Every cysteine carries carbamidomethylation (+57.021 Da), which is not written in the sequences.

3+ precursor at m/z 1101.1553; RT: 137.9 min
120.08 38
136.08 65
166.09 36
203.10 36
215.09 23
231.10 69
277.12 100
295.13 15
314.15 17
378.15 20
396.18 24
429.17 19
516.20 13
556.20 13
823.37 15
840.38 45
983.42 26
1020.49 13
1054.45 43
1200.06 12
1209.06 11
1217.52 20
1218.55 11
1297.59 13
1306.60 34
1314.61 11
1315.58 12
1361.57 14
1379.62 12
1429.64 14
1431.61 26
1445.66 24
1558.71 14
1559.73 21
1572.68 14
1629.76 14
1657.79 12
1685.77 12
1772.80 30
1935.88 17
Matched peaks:
* 120.08 = imm. F
* 136.08 = imm. Y
* 166.09 = y1
* 203.10 = int TE-CO
* 231.10 = int TE
* 277.12 = y2-H2O
* 295.13 = y2
* 314.15 = b3
* 396.18 = y3
* 429.17 = b4
* 516.20 = b5
* 556.20 = b6-NH3
* 823.37 = b9-NH3
* 840.38 = b9
* 1297.59 = b24-H2O 2+
* 1306.60 = b24 2+
* 1379.62 = b25-NH3 2+
* 1445.66 = b14
* 1629.76 = b16
Matches: {"ANQDSGPGLSLEEFIAFEHPEEVDYMTEF": 0.90}
Elemental formula: C147H209N33O52S
Theoretical neutral mass: 3300.4445 Da
Precursor error: -0.1 ppm
Explained intensity: 61%
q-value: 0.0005
From protein: Reticulocalbin-2 (RCN2, Q14257)
Neutral mass: 3300.444 Da

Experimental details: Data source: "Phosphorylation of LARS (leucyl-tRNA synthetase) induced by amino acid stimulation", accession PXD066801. This one is from Homo sapiens. Conditions of this sample: strain: HEK293T; material: cells; genotype: overexpression of FLAG-tagged LARS; extract: anti-FLAG affinity purification, in-gel digest of LARS band. Proteolysis: trypsin. MS instrument: Orbitrap Eclipse.